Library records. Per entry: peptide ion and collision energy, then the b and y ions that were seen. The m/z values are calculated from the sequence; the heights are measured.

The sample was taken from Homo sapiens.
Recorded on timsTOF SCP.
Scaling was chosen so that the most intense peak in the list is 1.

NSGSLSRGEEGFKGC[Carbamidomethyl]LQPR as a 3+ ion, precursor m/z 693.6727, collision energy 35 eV
* 272.172/0.29 = y(2)
* 346.136/0.08 = b(4)
* 400.230/1.00 = y(3)
* 429.734/0.93 = y(7)²⁺
* 503.269/0.45 = y(8)²⁺
* 513.314/0.33 = y(4)
* 596.301/0.99 = y(10)²⁺
* 611.278/0.36 = b(12)²⁺
* 673.345/0.56 = y(5)
* 675.326/1.00 = b(13)²⁺
* 703.837/0.62 = b(14)²⁺
* 730.366/0.87 = y(6)
* 759.374/0.31 = b(8)
* 810.899/0.55 = y(14)²⁺
* 858.461/0.61 = y(7)
* 867.441/0.19 = y(15)²⁺
* 888.417/0.22 = b(9)
* 939.468/0.31 = y(17)²⁺
* 982.984/0.50 = y(18)²⁺
* 1062.551/0.39 = y(9)
* 1074.481/0.50 = b(11)
* 1221.549/0.35 = b(12)

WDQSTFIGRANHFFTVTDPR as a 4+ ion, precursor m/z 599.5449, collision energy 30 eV
* 272.172/1.00 = y(2)
* 302.114/0.24 = b(2)
* 430.172/0.73 = b(3)
* 488.246/0.53 = y(4)
* 587.315/0.34 = y(5)
* 688.362/0.48 = y(6)
* 759.384/0.43 = y(13)²⁺
* 835.431/0.33 = y(7)
* 939.984/0.66 = y(16)²⁺
* 1276.607/0.23 = b(11)

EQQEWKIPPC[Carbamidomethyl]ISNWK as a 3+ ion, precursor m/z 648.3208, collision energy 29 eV
* 258.108/0.55 = b(2)
* 333.192/0.30 = y(2)
* 386.167/0.32 = b(3)
* 415.196/0.60 = b(6)²⁺
* 447.235/0.27 = y(3)
* 452.721/0.81 = y(7)²⁺
* 501.247/1.00 = y(8)²⁺
* 515.210/0.36 = b(4)
* 534.267/0.26 = y(4)
* 621.837/0.38 = y(10)²⁺
* 648.806/0.35 = b(10)²⁺
* 701.289/0.26 = b(5)
* 714.876/0.59 = y(11)²⁺
* 779.398/0.63 = y(12)²⁺
* 829.384/0.13 = b(6)
* 843.427/0.75 = y(13)²⁺
* 904.435/0.43 = y(7)
* 907.456/0.51 = y(14)²⁺
* 942.468/0.38 = b(7)
* 1001.487/0.24 = y(8)

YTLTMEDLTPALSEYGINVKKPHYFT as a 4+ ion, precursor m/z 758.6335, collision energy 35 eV
* 265.118/0.43 = b(2)
* 378.202/0.65 = b(3)
* 479.250/0.69 = b(4)
* 610.291/0.56 = b(5)
* 652.362/0.66 = y(11)²⁺
* 664.309/0.23 = y(5)
* 733.893/0.46 = y(12)²⁺
* 739.333/0.54 = b(6)
* 792.404/0.73 = y(6)
* 798.414/0.62 = y(13)²⁺
* 841.930/0.42 = y(14)²⁺
* 854.360/0.55 = b(7)
* 898.473/0.34 = y(15)²⁺
* 920.499/0.26 = y(7)
* 933.991/0.49 = y(16)²⁺
* 967.444/0.34 = b(8)
* 982.517/1.00 = y(17)²⁺
* 1019.567/0.26 = y(8)

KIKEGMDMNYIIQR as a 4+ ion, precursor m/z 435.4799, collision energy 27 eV
* 303.178/0.12 = y(2)
* 370.281/0.22 = b(3)
* 401.710/0.23 = b(7)²⁺
* 416.262/1.00 = y(3)
* 467.230/0.16 = b(8)²⁺
* 524.252/0.27 = b(9)²⁺
* 529.346/0.13 = y(4)
* 556.345/0.07 = b(5)
* 692.409/0.22 = y(5)
* 802.413/0.18 = b(7)
* 933.453/0.14 = b(8)

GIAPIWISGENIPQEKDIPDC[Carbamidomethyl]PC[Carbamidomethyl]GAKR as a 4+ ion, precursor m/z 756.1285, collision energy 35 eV
* 242.150/0.35 = b(3)
* 344.682/0.46 = y(6)²⁺
* 431.272/0.34 = y(4)
* 452.287/0.49 = b(5)
* 530.737/0.51 = y(9)²⁺
* 587.279/0.06 = y(10)²⁺
* 591.303/0.06 = y(5)
* 638.366/0.34 = b(6)
* 688.356/1.00 = y(6)
* 708.840/0.39 = y(12)²⁺
* 751.450/0.18 = b(7)
* 837.390/0.30 = y(14)²⁺
* 838.482/0.27 = b(8)
* 848.387/0.49 = y(7)
* 885.917/0.44 = y(15)²⁺
* 942.459/0.38 = y(16)²⁺
* 999.480/0.62 = y(17)²⁺
* 1060.466/0.15 = y(9)
* 1136.028/0.41 = y(20)²⁺